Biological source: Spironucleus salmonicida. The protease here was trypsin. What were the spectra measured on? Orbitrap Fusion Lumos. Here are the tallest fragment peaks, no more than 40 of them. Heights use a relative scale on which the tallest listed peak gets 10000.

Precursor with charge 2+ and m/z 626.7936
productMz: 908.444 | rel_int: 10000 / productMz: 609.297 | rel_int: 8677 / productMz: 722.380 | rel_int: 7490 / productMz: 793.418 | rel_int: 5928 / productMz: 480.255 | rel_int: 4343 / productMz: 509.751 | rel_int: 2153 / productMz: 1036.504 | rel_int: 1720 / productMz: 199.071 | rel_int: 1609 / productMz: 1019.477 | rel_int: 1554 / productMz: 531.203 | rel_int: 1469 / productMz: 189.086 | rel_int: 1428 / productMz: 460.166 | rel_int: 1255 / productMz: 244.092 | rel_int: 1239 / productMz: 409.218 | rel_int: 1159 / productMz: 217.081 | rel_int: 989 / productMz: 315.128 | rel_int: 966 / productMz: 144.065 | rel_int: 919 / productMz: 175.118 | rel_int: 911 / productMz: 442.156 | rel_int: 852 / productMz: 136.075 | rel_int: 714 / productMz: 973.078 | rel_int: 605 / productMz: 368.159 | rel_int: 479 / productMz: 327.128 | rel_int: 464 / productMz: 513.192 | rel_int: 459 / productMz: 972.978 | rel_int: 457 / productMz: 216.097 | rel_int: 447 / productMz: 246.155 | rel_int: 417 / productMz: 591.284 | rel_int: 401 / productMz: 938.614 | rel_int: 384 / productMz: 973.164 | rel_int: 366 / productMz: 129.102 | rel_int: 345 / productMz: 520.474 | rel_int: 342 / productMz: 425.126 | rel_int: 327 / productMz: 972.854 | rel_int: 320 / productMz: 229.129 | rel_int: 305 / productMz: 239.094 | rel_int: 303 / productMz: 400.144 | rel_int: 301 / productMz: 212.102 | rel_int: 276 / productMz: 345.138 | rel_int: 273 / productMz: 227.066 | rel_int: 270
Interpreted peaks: y1 +R (175.118) | y2 +A (246.155) | y3 +Y (409.218) | y4 +A (480.255) | y5 +E (609.297) | y6 +I (722.380) | y7 +A (793.418) | y8 +D (908.444) | y9 +Q (1036.504) | b2 +DT (217.081) | b3 +Q (345.138) | b4 +D (460.166) | b5 +A (531.203) | y2-NH3 (229.129) | y5-H2O (591.284) | y9-NH3 (1019.477) | y9-H2O++ (509.751) | b2-H2O (199.071) | b3-H2O (327.128) | b4-H2O (442.156) | b5-H2O (513.192) | a2 (189.086) | int. QD-CO (216.097) | int. QD (244.092) | int. QDA (315.128) | immonium Y (136.075)
First choice: DTQDAIEAYAR
Confidence: almost certain
Calculated mass: 1251.5731 Da; Precursor mass error: -0.4 ppm; Matched intensity: 91%; Bonds covered: 9 of 10; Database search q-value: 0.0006; Taxon: Spironucleus salmonicida; Measured neutral mass: 1251.573 Da; Order taken from the database: D1-T2